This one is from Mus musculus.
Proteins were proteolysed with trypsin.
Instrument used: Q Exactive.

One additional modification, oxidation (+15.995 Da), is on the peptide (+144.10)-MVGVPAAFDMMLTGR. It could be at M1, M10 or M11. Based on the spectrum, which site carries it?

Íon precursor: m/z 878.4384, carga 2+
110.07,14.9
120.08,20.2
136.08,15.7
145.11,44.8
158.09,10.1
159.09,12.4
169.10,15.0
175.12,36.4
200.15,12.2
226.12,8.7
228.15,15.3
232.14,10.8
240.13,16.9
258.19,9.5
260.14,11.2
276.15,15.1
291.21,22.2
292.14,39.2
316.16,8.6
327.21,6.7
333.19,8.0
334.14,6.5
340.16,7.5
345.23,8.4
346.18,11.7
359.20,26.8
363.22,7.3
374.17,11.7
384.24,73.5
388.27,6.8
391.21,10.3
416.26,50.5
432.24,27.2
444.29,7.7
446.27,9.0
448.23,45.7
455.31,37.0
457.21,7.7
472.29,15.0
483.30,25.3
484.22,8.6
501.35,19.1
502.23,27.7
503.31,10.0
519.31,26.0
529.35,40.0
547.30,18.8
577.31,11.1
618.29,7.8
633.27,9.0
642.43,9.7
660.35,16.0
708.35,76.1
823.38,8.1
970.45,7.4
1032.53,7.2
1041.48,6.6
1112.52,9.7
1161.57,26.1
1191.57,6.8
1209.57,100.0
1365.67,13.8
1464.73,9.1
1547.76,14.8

Ion evidence (b3 at 448.23, y6 at 708.35 and y11 at 1209.57) fits M1, not M10. Compatible with b3 at 448.23, y6 at 708.35 and y11 at 1209.57: M1. Not compatible: M11. Position of the modification: M1. Written out: (+144.10)-M(+15.99)VGVPAAFDMMLTGR.

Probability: 99%
Interpreted peaks: 1209.57 y11 | 708.35 y6 | 384.24 b3-CH4SO | 448.23 b3 | 145.11 cleaved tag | 292.14 b1 | 175.12 y1 | 502.23 int. PAAFD | 519.31 a4 | 483.30 b4-CH4SO | 120.08 imm. F | 547.30 b4 | 240.13 int. PAA | 169.10 int. PA | 1365.67 y13 | 346.18 int. MLT | 577.31 y5 | 232.14 y2 | 391.21 b2 | 158.09 y1-NH3 | 1112.52 y10 | 1464.73 y14 | 446.27 y4 | 633.27 int. PAAFDM | 316.16 y3-NH3 | 823.38 y7 | 333.19 y3 | 970.45 y8 | 363.22 a2 | 1191.57 y11-H2O | 327.21 b2-CH4SO | 1041.48 y9 | 334.14 int. AFD